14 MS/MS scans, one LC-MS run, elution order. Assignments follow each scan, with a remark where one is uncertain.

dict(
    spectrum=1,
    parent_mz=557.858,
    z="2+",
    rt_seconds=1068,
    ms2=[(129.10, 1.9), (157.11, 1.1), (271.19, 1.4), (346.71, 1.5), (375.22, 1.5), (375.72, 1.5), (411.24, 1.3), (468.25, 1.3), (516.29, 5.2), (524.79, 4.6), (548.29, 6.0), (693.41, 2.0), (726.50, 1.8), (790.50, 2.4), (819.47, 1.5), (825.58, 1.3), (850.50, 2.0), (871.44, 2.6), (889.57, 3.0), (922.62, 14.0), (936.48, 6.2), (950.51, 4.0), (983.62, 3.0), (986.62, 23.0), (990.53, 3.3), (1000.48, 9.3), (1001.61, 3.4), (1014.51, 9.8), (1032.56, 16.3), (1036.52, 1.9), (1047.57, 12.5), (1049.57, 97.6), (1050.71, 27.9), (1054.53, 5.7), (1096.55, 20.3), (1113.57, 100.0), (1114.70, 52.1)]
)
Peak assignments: 726.50 (y6-CH4SO); 790.50 (y6); 889.57 (y7); 922.62 (y8-CH4SO); 983.62 (b8); 986.62 (y8)
Ranked matches:
1) KPVM(+15.99)KRKVL - probable
Calculated mass: 1113.7056 Da; Explained intensity: 10%; Precursor neutral mass: 1113.701 Da

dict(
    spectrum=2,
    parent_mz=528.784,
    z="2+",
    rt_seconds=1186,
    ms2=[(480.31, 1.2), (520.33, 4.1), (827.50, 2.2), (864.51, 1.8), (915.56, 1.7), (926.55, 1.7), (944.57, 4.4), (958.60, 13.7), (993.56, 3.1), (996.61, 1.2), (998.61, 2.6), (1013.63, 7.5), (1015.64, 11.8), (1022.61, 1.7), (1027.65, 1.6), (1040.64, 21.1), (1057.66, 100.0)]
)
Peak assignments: none made
Ranked matches:
1) NPNKARIPM(+15.99) - possible
Precursor neutral mass: 1055.553 Da

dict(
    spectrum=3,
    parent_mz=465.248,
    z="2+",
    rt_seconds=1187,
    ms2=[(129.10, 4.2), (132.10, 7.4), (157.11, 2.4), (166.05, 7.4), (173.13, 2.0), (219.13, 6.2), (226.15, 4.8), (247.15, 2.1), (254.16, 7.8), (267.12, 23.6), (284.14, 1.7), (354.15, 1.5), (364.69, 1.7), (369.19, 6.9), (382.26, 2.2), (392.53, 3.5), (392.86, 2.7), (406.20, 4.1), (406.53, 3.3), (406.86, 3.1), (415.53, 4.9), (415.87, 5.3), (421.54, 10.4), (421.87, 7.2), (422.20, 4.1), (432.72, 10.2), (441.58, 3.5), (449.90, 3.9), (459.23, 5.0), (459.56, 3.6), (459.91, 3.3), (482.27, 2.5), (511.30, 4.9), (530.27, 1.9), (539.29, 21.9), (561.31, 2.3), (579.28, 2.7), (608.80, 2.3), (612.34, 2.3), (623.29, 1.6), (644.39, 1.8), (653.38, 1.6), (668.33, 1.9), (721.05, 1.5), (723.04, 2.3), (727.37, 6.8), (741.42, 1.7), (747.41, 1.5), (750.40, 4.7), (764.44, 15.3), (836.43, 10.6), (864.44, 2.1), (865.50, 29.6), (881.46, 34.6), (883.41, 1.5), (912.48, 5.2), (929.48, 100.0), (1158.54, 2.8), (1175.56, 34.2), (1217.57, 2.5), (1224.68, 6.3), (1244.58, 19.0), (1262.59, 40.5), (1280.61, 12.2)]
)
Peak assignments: 166.05 (y1); 254.16 (b2); 369.19 (b3); 482.27 (b4); 511.30 (a5); 539.29 (b5); 561.31 (y5); 612.34 (y6-CH4SO); 747.41 (b7-NH3); 764.44 (b7)
Ranked matches:
1) RPDLGPKM(+15.99) - probable
Calculated mass: 928.4800 Da; Explained intensity: 13%; Precursor neutral mass: 928.481 Da

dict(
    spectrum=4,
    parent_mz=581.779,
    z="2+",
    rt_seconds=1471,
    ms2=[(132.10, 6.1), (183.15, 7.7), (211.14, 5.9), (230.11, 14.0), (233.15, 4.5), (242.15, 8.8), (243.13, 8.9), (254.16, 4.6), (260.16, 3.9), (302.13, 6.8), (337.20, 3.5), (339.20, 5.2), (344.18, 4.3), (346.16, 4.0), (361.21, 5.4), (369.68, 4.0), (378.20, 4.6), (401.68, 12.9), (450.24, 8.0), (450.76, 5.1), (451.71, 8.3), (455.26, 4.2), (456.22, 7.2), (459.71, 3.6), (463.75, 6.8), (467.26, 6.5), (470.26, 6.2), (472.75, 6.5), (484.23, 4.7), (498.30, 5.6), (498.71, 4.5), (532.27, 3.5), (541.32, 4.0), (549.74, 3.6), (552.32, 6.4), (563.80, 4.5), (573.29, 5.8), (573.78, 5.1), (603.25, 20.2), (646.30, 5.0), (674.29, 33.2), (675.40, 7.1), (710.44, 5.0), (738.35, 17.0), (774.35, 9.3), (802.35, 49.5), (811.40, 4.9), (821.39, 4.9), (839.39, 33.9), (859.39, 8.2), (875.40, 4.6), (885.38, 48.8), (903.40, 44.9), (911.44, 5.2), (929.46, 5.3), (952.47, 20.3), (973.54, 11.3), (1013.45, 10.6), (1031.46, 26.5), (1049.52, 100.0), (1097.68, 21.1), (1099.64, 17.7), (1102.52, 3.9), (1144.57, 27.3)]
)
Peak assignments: 132.10 (y1); 242.15 (y2-H2O); 243.13 (y2-NH3); 254.16 (b2); 260.16 (y2); 302.13 (b5++); 344.18 (y3-NH3); 361.21 (y3); 401.68 (b7++); 456.22 (b4); 603.25 (b5); 646.30 (a6); 674.29 (b6); 738.35 (b7-CH4SO); 774.35 (a7); 802.35 (b7); 875.40 (a8); 885.38 (b8-H2O); 903.40 (b8); 1013.45 (b9-H2O); 1031.46 (b9)
Ranked matches:
1) RPSDM(+15.99)AQTQL - confident
Calculated mass: 1161.5448 Da; Explained intensity: 44%; Precursor neutral mass: 1161.543 Da

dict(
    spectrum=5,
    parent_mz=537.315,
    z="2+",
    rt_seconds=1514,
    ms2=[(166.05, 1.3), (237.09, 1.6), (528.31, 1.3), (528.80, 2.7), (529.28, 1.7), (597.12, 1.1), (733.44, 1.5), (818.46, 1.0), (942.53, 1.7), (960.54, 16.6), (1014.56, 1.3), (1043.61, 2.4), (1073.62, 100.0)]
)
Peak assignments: 528.31 (precursor-H2O++); 528.80 (precursor-NH3++); 942.53 (b9); 1073.62 (precursor)
Ranked matches:
1) RPRGPPPPSL - possible
2) LSDVQLIKTG - unlikely
Precursor neutral mass: 1072.615 Da

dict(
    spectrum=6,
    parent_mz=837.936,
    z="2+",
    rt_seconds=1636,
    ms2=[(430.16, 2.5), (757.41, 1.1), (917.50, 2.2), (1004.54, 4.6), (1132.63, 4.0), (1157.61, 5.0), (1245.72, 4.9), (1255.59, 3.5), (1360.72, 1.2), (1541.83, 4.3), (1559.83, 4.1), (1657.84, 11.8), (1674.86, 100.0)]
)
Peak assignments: 430.16 (b4); 917.50 (y8); 1004.54 (y9); 1132.63 (y10); 1245.72 (y11); 1541.83 (b14); 1674.86 (precursor)
Ranked matches:
1) NAEDIKSGKLSRELD - probable
Calculated mass: 1673.8584 Da; Explained intensity: 82%; Precursor neutral mass: 1673.857 Da

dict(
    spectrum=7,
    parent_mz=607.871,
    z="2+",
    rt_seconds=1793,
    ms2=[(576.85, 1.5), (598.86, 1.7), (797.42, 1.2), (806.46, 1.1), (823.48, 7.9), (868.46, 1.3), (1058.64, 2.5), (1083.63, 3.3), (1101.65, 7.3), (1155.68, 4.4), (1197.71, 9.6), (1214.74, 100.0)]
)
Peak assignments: 598.86 (precursor-H2O++); 806.46 (b7-NH3); 823.48 (b7); 1058.64 (y9); 1083.63 (b9); 1214.74 (precursor)
Ranked matches:
1) RPIRKGDIFL - probable
Calculated mass: 1213.7295 Da; Explained intensity: 82%; Precursor neutral mass: 1213.727 Da

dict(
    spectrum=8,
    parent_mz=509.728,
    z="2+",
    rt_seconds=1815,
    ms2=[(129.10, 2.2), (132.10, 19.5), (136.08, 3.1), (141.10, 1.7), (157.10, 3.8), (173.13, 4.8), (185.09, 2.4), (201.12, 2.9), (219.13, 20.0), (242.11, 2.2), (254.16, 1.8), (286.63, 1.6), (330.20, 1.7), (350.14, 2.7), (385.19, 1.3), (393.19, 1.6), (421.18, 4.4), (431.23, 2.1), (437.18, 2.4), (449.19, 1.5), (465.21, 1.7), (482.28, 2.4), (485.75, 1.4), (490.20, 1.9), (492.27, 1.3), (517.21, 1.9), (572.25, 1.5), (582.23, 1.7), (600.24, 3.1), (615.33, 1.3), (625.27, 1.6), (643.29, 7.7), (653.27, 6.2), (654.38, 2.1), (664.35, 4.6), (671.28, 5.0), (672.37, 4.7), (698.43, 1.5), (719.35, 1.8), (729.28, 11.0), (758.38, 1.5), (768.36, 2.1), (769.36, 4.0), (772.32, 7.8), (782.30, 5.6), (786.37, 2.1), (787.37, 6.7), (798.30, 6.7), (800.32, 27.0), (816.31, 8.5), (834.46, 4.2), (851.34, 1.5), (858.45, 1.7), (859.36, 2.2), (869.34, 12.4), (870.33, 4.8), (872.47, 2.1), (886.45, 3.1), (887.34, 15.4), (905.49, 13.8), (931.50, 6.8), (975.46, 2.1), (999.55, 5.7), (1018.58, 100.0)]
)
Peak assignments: 132.10 (y1); 136.08 (Imm-Y); 141.10 (a2); 201.12 (y2-H2O); 219.13 (y2); 350.14 (internal PDH); 393.19 (a4); 421.18 (b4); 437.18 (internal PDHS); 465.21 (y8-H2O++); 490.20 (b5-H2O); 600.24 (internal PDHSY); 643.29 (a6); 653.27 (b6-H2O); 671.28 (b6); 729.28 (internal PDHSYE); 772.32 (a7); 782.30 (b7-H2O); 800.32 (b7); 859.36 (a8); 869.34 (b8-H2O); 887.34 (b8)
Ranked matches:
1) APDHSYESL - confident
Calculated mass: 1017.4403 Da; Explained intensity: 42%; Precursor neutral mass: 1017.441 Da

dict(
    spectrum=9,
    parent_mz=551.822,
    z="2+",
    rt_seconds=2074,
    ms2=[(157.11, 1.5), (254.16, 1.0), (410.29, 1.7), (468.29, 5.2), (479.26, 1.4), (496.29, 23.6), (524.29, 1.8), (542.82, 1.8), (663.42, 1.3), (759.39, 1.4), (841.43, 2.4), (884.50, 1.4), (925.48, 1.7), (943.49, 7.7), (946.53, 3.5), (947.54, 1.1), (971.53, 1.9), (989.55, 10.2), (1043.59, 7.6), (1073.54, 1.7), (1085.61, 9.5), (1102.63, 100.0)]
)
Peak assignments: 254.16 (b2); 542.82 (precursor-H2O++); 663.42 (y5); 759.39 (b6); 841.43 (b7-NH3); 946.53 (y8); 971.53 (b8); 1102.63 (precursor)
Ranked matches:
1) RPGEYRVLL - probable
Calculated mass: 1101.6295 Da; Explained intensity: 60%; Precursor neutral mass: 1101.629 Da

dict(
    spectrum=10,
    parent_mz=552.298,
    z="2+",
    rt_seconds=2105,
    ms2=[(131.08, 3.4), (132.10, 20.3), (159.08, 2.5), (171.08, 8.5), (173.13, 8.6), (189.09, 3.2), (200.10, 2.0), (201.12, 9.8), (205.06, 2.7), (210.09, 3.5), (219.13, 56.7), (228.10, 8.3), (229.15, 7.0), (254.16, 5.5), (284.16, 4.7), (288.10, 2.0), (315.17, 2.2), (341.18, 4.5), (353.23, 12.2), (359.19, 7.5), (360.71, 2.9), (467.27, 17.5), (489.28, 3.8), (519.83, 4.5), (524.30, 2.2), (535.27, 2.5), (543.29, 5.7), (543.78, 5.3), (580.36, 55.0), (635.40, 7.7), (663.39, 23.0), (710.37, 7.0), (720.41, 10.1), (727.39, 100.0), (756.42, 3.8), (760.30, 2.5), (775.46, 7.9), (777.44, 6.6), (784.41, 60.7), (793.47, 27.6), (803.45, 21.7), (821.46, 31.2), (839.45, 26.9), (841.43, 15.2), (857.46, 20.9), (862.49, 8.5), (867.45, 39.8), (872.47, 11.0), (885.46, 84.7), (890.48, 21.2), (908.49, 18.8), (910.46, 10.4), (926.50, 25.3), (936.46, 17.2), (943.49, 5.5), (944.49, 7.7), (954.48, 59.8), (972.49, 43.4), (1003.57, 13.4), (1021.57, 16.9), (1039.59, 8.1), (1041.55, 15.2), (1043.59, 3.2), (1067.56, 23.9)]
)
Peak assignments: 131.08 (internal GT-CO); 132.10 (y1); 159.08 (internal GT); 171.08 (internal TS-H2O); 189.09 (internal TS); 201.12 (y2-H2O); 205.06 (internal M(+15.99)G); 219.13 (y2); 254.16 (b2); 353.23 (b3); 359.19 (y4-H2O); 467.27 (b4); 543.29 (precursor-H2O++); 543.78 (precursor-NH3++); 580.36 (b5); 663.39 (b6-CH4SO); 710.37 (b6-NH3); 720.41 (b7-CH4SO); 727.39 (b6); 756.42 (a7); 784.41 (b7); 821.46 (b8-CH4SO); 857.46 (a8); 867.45 (b8-H2O); 885.46 (b8); 908.49 (b9-CH4SO); 944.49 (a9); 954.48 (b9-H2O); 972.49 (b9)
Ranked matches:
1) RPVNLM(+15.99)GTSL - confident
Calculated mass: 1102.5805 Da; Explained intensity: 67%; Precursor neutral mass: 1102.581 Da

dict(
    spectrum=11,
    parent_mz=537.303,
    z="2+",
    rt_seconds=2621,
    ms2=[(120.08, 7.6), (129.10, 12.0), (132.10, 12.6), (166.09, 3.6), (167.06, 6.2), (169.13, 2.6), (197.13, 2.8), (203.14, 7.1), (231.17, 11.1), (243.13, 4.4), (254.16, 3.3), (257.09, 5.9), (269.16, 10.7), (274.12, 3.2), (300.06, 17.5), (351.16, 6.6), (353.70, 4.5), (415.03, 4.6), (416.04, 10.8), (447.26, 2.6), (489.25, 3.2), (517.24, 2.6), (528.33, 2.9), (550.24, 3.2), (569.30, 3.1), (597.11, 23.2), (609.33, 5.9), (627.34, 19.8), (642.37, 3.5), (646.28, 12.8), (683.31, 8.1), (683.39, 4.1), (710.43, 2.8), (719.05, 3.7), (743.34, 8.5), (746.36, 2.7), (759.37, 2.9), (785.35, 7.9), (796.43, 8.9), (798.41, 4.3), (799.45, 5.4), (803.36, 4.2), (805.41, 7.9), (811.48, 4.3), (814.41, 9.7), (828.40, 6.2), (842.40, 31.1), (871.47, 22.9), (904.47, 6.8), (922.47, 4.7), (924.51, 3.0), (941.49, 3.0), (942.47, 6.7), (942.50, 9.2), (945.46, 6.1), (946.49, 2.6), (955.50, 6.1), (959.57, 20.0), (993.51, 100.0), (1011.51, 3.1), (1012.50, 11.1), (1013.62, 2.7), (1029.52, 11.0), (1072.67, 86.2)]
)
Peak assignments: 120.08 (Imm-F); 132.10 (y1); 203.14 (y2); 353.70 (b8-H2O++); 447.26 (y4); 609.33 (b7-H2O); 627.34 (b7); 871.47 (b9); 942.50 (b10)
Ranked matches:
1) KPAASATPFAL - probable
Calculated mass: 1072.5917 Da; Explained intensity: 14%; Precursor neutral mass: 1072.591 Da

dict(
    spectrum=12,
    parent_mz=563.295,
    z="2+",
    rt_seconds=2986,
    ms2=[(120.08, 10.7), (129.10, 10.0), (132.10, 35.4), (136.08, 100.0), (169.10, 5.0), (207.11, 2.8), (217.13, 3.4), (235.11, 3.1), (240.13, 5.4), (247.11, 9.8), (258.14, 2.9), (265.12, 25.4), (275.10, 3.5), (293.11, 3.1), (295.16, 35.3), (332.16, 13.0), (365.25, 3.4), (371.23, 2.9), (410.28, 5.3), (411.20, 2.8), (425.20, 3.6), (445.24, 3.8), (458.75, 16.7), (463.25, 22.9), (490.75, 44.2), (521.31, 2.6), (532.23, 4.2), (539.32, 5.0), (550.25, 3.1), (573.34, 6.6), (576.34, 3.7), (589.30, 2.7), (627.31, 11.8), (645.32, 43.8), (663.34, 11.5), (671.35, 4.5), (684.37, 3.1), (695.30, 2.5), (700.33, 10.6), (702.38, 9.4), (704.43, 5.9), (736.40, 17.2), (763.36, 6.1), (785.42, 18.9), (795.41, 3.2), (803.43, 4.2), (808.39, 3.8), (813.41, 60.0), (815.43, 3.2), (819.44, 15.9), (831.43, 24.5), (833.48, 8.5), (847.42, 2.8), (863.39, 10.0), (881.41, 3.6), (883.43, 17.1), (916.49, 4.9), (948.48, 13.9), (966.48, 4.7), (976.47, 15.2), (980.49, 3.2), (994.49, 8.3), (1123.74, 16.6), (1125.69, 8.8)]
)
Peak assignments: 132.10 (y1); 136.08 (Imm-Y); 169.10 (internal PA); 207.11 (internal AY-CO); 235.11 (internal AY); 240.13 (internal EK-H2O); 258.14 (internal EK); 265.12 (a2); 275.10 (b2-H2O); 293.11 (b2); 295.16 (y2); 332.16 (internal PAY); 371.23 (internal EKL); 410.28 (internal KLPA); 445.24 (y4-H2O); 463.25 (y4); 550.25 (b4); 576.34 (y5); 645.32 (b5-H2O); 663.34 (b5); 704.43 (y6); 803.43 (a7); 813.41 (b7-H2O); 831.43 (b7); 833.48 (y7); 976.47 (b8-H2O); 994.49 (b8)
Ranked matches:
1) EYEKLPAYL - confident
Calculated mass: 1124.5754 Da; Explained intensity: 59%; Precursor neutral mass: 1124.575 Da

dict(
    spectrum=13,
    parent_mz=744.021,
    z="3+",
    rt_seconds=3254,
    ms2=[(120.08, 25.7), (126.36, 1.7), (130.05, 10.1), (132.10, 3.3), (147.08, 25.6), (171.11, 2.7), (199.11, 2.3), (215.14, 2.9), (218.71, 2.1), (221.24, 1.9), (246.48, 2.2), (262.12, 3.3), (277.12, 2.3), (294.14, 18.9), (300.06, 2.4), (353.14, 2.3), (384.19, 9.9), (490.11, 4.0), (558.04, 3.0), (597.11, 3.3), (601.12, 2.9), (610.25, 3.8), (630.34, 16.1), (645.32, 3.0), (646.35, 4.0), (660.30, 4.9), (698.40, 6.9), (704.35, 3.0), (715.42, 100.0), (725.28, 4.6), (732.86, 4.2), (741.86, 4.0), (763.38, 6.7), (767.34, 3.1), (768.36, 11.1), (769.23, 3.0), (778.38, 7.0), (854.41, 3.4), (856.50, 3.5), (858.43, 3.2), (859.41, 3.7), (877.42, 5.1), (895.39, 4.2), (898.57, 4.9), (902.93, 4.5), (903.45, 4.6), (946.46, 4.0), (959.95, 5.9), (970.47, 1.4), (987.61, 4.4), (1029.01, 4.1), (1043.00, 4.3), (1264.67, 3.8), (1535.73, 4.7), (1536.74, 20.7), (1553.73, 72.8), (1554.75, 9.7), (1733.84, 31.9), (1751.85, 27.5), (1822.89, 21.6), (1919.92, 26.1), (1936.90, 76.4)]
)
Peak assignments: 130.05 (y1-NH3); 147.08 (y1); 171.11 (internal AV); 199.11 (internal PT); 215.14 (a2); 262.12 (internal FN); 277.12 (y2-NH3); 294.14 (y2); 384.19 (internal PTAN); 610.25 (b5); 660.30 (y6-NH3); 704.35 (b12-H2O++); 725.28 (b6); 741.86 (b13++); 768.36 (b14-H2O++); 895.39 (b8); 902.93 (b17-H2O++); 959.95 (b18-H2O++); 1535.73 (b14-H2O); 1536.74 (b14-NH3); 1553.73 (b14); 1733.84 (b16-H2O); 1751.85 (b16); 1822.89 (b17); 1919.92 (b18-NH3); 1936.90 (b18)
Ranked matches:
1) EIDDHDAVLRFNGAPTANFQ - probable
Calculated mass: 2229.0451 Da; Explained intensity: 60%; Precursor neutral mass: 2229.041 Da

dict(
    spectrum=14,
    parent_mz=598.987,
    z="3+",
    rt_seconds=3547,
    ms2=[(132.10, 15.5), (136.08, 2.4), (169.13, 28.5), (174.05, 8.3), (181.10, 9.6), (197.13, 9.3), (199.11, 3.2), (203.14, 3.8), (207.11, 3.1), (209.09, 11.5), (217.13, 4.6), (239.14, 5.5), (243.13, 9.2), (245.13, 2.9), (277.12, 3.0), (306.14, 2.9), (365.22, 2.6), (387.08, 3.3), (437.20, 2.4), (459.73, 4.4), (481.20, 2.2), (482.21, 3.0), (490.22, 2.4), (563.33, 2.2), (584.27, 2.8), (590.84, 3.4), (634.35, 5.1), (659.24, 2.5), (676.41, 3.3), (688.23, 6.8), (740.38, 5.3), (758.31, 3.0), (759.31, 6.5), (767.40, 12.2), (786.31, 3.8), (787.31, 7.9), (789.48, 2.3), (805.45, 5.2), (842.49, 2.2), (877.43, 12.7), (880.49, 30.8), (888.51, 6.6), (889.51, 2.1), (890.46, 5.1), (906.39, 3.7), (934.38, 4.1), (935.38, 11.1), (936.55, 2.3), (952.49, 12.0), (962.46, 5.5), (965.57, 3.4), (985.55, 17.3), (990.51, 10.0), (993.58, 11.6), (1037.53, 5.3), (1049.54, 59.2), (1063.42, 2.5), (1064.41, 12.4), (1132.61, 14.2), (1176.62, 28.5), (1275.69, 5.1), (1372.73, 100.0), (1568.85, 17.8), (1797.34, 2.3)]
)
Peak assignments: 199.11 (a2); 209.09 (b2-H2O); 306.14 (b3-H2O); 437.20 (y4); 584.27 (y5); 740.38 (y6); 805.45 (b8); 877.43 (y7); 990.51 (y8); 1176.62 (y10); 1275.69 (y11); 1372.73 (y12); 1568.85 (y14)
Ranked matches:
1) EPPVPVSVLHRFPFSS - confident
Calculated mass: 1793.9465 Da; Explained intensity: 34%; Precursor neutral mass: 1793.939 Da

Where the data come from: This one is from Homo sapiens. Cryomilled cell lysis, HLA-I immunoaffinity purification with W6/32, acid elution, RP-HPLC fractionation pooled into 9 pools, iRT peptides spiked; DDA LC-MS/MS on Q Exactive Plus. Conditions of this sample: strain: C1R.B*07:02; material: B-lymphoblastoid cells; genotype: transfected with HLA-B*07:02; treatment: uninfected; extract: HLA class I peptides immunopurified with W6/32 antibody; fraction: pool 1. Enzyme: none (no digestion step).